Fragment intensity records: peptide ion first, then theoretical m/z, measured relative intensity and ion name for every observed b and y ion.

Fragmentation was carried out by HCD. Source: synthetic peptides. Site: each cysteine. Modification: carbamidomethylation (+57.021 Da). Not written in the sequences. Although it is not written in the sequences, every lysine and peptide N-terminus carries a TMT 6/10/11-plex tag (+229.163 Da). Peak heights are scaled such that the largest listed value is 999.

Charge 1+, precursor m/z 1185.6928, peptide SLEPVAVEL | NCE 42
317.202	999	b_1+
430.286	490	b_2+
559.329	589	b_3+
656.382	240	b_4+
755.450	120	b_5+
826.487	50	b_6+

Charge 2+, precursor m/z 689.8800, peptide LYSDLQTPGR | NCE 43
175.119	601	y_1+
232.140	51	y_2+
329.193	683	y_3+
343.254	734	b_1+
430.241	122	y_4+
506.318	235	b_2+
558.299	51	y_5+
593.350	102	b_3+
671.383	550	y_6+
708.377	999	b_4+
786.410	31	y_7+
821.461	173	b_5+
873.442	61	y_8+
949.519	112	b_6+
1036.506	92	y_9+
1050.567	10	b_7+
1204.641	41	b_9+

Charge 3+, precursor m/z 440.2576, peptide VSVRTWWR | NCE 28
175.119	999	y_1+
274.142	70	y_3++
324.666	130	y_4++
329.239	190	b_1+
336.224	839	b_4++
361.198	440	y_2+
386.748	160	b_5++
402.717	40	y_5++
416.271	649	b_2+
452.251	100	y_6++
479.787	579	b_6++
495.767	190	y_7++
515.339	300	b_3+
547.278	390	y_3+
572.827	919	b_7++
648.325	539	y_4+
958.567	40	b_6+

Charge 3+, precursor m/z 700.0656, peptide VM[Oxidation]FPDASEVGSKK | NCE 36
329.239	571	b_1+
367.270	71	y_2++
376.276	428	y_1+
410.786	71	y_3++
439.297	285	y_4++
476.274	214	b_2+
488.831	500	y_5++
553.353	143	y_6++
596.869	143	y_7++
623.342	214	b_3+
632.387	999	y_8++
738.427	999	y_10++
811.961	357	y_11++
820.566	71	y_3+
835.422	214	b_5+
877.587	428	y_4+
885.479	214	y_12++
976.656	143	y_5+
1105.698	143	y_6+
1122.534	143	b_8+
1192.730	71	y_7+
1475.847	143	y_10+

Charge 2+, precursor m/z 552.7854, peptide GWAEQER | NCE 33
175.119	999	y_1+
287.192	250	b_1+
304.162	60	y_2+
432.220	470	y_3+
473.271	250	b_2+
544.308	549	b_3+
561.263	60	y_4+
632.300	180	y_5+
673.351	819	b_4+
801.409	400	b_5+
818.379	160	y_6+
930.452	519	b_6+

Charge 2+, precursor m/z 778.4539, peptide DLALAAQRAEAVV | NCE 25
217.155	20	y_2+
345.197	190	b_1+
458.281	100	b_2+
529.318	110	b_3+
534.822	70	b_8++
570.340	30	b_9++
634.862	260	b_10++
642.402	90	b_4+
644.373	20	y_6+
670.380	230	b_11++
713.440	70	b_5+
719.914	999	b_12++
784.477	70	b_6+
843.468	60	y_8+
912.535	20	b_7+
914.505	80	y_9+
1027.589	60	y_10+
1098.627	40	y_11+
1211.711	60	y_12+

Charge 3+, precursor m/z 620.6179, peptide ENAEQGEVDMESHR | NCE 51
156.593	10	y_2++
175.119	470	y_1+
312.178	80	y_2+
359.213	440	b_1+
399.210	190	y_3+
473.256	999	b_2+
528.253	90	y_4+
544.293	559	b_3+
659.293	180	y_5+
673.335	390	b_4+
774.320	90	y_6+
801.394	70	b_5+
858.415	60	b_6+
873.388	40	y_7+
987.458	10	b_7+
1059.452	20	y_9+

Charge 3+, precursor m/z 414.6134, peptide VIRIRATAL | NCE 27
132.102	999	y_1+
203.139	333	y_2+
299.716	500	b_3++
644.409	166	y_6+

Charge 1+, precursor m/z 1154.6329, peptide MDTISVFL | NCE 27
361.211	100	b_1+
378.239	10	y_3+
476.238	330	b_2+
577.285	330	b_3+
690.369	639	b_4+
777.401	659	b_5+
876.470	999	b_6+
1023.538	669	b_7+